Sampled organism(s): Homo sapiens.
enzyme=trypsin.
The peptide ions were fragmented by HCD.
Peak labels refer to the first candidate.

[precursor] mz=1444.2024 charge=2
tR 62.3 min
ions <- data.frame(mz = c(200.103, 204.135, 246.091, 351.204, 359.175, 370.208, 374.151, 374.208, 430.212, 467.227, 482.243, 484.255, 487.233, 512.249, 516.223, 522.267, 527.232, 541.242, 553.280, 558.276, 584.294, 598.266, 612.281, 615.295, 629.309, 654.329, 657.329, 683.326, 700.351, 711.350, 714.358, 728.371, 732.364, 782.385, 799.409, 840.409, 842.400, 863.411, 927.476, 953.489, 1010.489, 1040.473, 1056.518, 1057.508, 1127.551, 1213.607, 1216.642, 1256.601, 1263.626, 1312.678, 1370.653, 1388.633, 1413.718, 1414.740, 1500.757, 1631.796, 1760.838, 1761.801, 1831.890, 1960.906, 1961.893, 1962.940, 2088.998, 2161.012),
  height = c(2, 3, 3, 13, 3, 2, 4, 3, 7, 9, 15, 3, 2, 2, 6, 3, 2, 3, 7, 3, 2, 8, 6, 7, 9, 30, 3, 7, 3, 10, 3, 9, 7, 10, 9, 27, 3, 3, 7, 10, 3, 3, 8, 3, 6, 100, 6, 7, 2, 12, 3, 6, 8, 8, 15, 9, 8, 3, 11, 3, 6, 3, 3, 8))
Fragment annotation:
mz,ion
1213.607,y10
654.329,y6
840.409,y7
1500.757,y13
482.243,y4
351.204,y3
1312.678,y11
1831.890,y16
782.385,b8-NH3
711.350,b7-NH3
953.489,y8
467.227,b5-NH3
1631.796,y14
728.371,b7
799.409,b8
1760.838,y15
1413.718,y12
598.266,b6-NH3
1056.518,b10
553.280,y5
1256.601,b12
615.295,b6
927.476,b9
430.212,internal-NMLA
1127.551,b11
374.151,internal-QNM
359.175,internal-NML
204.135,y2
2088.998,y18
246.091,internal-NM
374.208,internal-PYL
484.255,b5
1960.906,y17
487.233,internal-QNML
200.103,internal-AQ
370.208,b4
Proposed sequence: VAAQNMLAQEAEMSTVPYLWTAMFGK
Probability: 0.99
PTMs: none
Chemical formula: C129H199N31O38S3
Error: +5.1 ppm
Matched intensity: 77%
Cleavages seen: 20 of 25
Protein's organism: Homo sapiens
Observed mass: 2886.390 Da